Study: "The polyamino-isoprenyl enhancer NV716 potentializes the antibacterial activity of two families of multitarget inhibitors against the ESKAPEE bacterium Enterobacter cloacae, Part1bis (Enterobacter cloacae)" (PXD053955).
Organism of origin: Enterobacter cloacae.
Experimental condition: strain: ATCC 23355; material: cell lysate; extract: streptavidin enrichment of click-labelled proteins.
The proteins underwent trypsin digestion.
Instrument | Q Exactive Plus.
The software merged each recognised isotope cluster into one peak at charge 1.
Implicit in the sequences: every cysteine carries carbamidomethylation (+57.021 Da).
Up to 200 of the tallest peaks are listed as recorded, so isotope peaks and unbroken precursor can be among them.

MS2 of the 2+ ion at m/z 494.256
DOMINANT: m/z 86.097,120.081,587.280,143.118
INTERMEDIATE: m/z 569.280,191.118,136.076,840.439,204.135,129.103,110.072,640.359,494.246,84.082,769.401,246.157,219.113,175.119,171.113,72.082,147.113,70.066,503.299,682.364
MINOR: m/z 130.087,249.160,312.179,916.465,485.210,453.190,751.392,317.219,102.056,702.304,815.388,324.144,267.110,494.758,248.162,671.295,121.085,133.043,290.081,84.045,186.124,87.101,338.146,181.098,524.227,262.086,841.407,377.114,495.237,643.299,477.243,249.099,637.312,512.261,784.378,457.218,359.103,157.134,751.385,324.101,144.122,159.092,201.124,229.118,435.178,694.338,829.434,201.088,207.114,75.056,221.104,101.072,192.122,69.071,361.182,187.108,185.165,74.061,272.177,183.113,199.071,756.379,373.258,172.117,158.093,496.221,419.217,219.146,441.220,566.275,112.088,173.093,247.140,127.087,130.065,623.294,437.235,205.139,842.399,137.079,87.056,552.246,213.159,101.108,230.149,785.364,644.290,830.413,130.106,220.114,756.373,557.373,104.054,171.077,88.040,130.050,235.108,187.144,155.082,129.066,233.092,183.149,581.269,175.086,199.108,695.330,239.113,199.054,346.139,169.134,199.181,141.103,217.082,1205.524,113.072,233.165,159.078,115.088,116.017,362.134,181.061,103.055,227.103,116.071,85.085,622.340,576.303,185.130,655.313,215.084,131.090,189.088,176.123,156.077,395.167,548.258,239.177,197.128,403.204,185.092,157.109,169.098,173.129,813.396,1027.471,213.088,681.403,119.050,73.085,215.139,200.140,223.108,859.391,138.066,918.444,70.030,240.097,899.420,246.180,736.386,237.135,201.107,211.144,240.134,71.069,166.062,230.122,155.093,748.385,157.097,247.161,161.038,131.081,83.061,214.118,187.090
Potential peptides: {"FAEHWLGK": 0.99}
PTMs: none
Formula: C48H66N12O11
Theoretical neutral mass: 986.4974 Da
Matched intensity: 57%
Bonds covered: 7 of 7
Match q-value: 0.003
Source protein: Succinate--CoA ligase [ADP-forming] subunit beta (sucC, A0A144D5Q5)
Location: 72-79
Protein's organism: Enterobacter cloacae
Precursor neutral mass: 986.497 Da
Fragment matches: 86.10 is imm. L/I, 120.08 is imm. F, 143.12 is internal LG-CO, 191.12 is a2, 840.44 is y7, 204.14 is y2, 129.10 is y1-H2O, 110.07 is imm. H, 640.36 is y5, 84.08 is imm. K-NH3, 769.40 is y6, 219.11 is b2, 171.11 is internal LG, 147.11 is y1, 503.30 is y4, 130.09 is y1-NH3, 485.21 is b4, 453.19 is internal EHW, 317.22 is y3, 102.06 is imm. E, 324.14 is internal HW, 267.11 is internal EH, 671.30 is b5, 121.09 is imm. F isotope, 84.05 is imm. E-H2O, 186.12 is y2-H2O, 87.10 is imm. L/I isotope, 338.15 is internal AEH, 524.23 is internal AEHW, 841.41 is b7, 643.30 is a5, 249.10 is internal EH-H2O, 784.38 is b6, 457.22 is a4, 751.39 is y6-H2O, 144.12 is internal LG-CO isotope, 159.09 is imm. W, 435.18 is internal EHW-H2O, 201.09 is internal AE, 192.12 is a2 isotope, 187.11 is y2-NH3, 172.12 is internal LG isotope, 566.28 is internal EHWL, 173.09 is internal AE-CO, 205.14 is y2 isotope, 101.11 is imm. K, 220.11 is b2 isotope, 239.11 is internal EH-CO, 85.09 is imm. K-NH3 isotope, 131.09 is y1-NH3 isotope